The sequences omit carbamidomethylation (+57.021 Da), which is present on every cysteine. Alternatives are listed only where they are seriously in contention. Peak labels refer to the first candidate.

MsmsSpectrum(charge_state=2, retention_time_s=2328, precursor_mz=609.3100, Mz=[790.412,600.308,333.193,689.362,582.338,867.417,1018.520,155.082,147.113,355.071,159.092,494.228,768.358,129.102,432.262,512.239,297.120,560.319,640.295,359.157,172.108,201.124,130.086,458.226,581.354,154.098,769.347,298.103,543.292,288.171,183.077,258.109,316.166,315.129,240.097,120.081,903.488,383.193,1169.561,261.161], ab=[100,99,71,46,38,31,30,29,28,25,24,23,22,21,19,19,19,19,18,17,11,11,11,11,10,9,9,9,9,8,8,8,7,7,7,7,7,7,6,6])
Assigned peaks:
ion	m/z
y(1)-H2O	129.10
y(1)-NH3	130.09
y(1)	147.11
imm. W	159.09
a(2)	172.11
b(2)-NH3	183.08
EQ-H2O internal	240.10
EQ internal	258.11
b(3)-H2O	297.12
b(3)-NH3	298.10
b(3)	315.13
y(2)-NH3	316.17
y(2)	333.19
TEQ internal	359.16
y(3)	432.26
TEQV internal	458.23
b(5)-NH3	512.24
y(4)-NH3	543.29
y(4)	560.32
precursor-H2O(2+)	600.31
b(6)-H2O	640.30
y(5)	689.36
b(7)-H2O	768.36
y(6)	790.41
b(8)-H2O	867.42
y(7)	903.49
y(8)	1018.52
Assignment: QADLTEQVWK
Estimated probability: 0.99
Mods: none; Formula: C54H84N14O18; Bond coverage: 8 of 9; Protein match: Scavenger receptor class A member 5 (SCARA5, Q6ZMJ2); Position in protein: 118-127; Observed mass: 1216.605 Da

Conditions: The sample derives from Homo sapiens. The technique used to fragment the peptides was HCD.